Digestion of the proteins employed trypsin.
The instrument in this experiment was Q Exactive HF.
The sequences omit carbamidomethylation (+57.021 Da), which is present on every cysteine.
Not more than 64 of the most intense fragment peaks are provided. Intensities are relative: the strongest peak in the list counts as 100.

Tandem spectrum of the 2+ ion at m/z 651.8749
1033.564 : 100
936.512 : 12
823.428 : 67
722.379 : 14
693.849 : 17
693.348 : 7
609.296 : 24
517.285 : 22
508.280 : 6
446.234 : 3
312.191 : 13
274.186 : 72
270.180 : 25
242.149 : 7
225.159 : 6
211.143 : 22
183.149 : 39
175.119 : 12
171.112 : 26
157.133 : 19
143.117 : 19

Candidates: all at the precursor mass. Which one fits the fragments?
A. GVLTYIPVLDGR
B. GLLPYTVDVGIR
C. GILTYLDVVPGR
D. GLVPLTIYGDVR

Final answer: D, GLVPLTIYGDVR.

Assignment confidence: 99%
Explained peaks:
a2 143.117
b2 171.112
y1 175.119
int PL-CO 183.149
int PL 211.143
b3 270.180
y2 274.186
int PLT 312.191
y4 446.234
y9-H2O++ 508.280
y9++ 517.285
y5 609.296
y6 722.379
y7 823.428
y8 936.512
y9 1033.564